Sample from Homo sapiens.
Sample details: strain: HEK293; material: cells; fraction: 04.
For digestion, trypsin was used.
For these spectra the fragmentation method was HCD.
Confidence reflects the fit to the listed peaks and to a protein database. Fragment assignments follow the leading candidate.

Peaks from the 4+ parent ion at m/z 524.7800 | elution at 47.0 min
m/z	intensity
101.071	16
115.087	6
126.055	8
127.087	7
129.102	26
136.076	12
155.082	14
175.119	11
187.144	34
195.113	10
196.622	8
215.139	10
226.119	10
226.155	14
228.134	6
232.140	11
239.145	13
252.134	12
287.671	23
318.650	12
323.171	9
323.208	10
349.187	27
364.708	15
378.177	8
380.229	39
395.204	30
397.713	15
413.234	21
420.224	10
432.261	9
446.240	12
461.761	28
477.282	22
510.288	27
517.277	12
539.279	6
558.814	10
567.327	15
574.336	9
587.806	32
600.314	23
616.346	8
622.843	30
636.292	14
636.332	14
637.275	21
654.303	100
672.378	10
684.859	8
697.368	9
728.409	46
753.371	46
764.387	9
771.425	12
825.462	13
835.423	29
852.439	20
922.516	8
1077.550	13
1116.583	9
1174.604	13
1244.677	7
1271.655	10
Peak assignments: y1 +R (175.119); y2 +G (232.140); y3 +Y (395.204); y5 +QM (654.303); y6 +V (753.371); y7 +V (852.439); y9 +PQ (1077.550); y9++ (539.279); y10 +P (1174.604); y10++ (587.806); y11 +P (1271.655); y11++ (636.332); y12++ +P (684.859); b2 +KP (226.155); b3 +P (323.208); b4 +G (380.229); b5 +P (477.282); b5++ (239.145); b6 +P (574.336); b6++ (287.671); b8 +PG (728.409); b8++ (364.708); b9 +P (825.462); b9++ (413.234); b10 +P (922.516); b10++ (461.761); b11++ +P (510.288); b12++ +P (558.814); b13 +Q (1244.677); b13++ (622.843); b14++ +V (672.378); y3-NH3 (378.177); y5-NH3 (637.275); int(PG-CO) (127.087); int(PG) (155.082); int(PP) (195.113); int(PQ) (226.119); int(QV) (228.134); int(PPG) (252.134); int(PPQ) (323.171); int(PPGP) (349.187); int(PPPQ) (420.224); int(PPGPP) (446.240); int(PPPPQ) (517.277); int(PPPPQV) (616.346); Q immonium (101.071); Y immonium (136.076)
Candidates, best first:
  KPPGPPPGPPPPQVVQMYGR (90%)
Mods: none
Molecular formula: C97H150N26O24S
Bond coverage: 16 of 19
Organism: Homo sapiens
Precursor neutral mass: 2095.091 Da
Order taken from the database: K1-P2, P7-G8, Q16-M17